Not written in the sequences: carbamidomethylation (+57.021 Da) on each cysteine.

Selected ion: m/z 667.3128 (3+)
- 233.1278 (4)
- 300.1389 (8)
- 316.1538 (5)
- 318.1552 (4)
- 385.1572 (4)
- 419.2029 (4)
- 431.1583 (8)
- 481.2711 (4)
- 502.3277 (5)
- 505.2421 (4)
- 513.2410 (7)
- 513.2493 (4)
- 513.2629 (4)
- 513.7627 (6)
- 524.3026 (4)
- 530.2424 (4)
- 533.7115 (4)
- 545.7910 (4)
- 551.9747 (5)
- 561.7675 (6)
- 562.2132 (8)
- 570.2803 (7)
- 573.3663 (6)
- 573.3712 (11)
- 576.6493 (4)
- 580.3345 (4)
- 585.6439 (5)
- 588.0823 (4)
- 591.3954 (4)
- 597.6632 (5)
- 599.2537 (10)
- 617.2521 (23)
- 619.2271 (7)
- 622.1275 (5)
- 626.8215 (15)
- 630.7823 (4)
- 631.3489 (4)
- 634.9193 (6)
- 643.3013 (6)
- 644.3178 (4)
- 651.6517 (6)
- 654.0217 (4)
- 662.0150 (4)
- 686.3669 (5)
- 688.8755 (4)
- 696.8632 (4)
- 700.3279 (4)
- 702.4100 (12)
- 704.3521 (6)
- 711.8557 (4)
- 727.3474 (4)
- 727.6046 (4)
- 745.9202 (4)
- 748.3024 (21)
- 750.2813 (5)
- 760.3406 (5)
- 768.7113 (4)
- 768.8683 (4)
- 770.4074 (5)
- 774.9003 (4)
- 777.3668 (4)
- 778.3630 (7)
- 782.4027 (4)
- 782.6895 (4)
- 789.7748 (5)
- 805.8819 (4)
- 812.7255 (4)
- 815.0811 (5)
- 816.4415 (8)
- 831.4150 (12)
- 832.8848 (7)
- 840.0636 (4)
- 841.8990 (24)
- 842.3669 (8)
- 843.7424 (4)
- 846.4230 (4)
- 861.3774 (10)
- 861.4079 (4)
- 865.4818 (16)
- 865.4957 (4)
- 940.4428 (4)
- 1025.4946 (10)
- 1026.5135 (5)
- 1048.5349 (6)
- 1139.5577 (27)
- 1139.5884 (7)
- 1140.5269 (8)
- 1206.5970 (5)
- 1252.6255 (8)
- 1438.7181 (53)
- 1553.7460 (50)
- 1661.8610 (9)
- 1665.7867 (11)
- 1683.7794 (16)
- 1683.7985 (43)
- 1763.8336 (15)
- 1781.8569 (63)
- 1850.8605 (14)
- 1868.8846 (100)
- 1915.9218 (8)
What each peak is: 502.3277 y4 | 573.3712 y5 | 702.4100 y6 | 865.4818 y7 | 1025.4946 y8 | 513.2629 y8^2 | 1139.5577 y9 | 570.2803 y9^2 | 1252.6255 y10 | 626.8215 y10^2 | 1438.7181 y11 | 1553.7460 y12 | 777.3668 y12^2 | 841.8990 y13^2 | 1781.8569 y14 | 1868.8846 y15 | 562.2132 b5 | 748.3024 b6 | 861.3774 b7 | 561.7675 y9-NH3^2 | 768.8683 y12-NH3^2 | 1665.7867 y13-NH3 | 832.8848 y13-H2O^2 | 1763.8336 y14-H2O | 1850.8605 y15-H2O | 300.1389 b3-H2O | 431.1583 internal-EDW | 513.7627 y8^2+i
Possible identities: {"MSVEDWINCYEANLKK": "99%"}
Intensity explained: 55%
Bonds covered: 12 of 15
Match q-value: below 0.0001
Residues the ladder does not order: N13-K16

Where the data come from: The sample comes from Chryseobacterium nematophagum. Recorded for this sample: material: culture supernatant (secreted proteins); time: overnight culture; extract: TCA precipitation. The protease here was trypsin. For these measurements the instrument was timsTOF HT.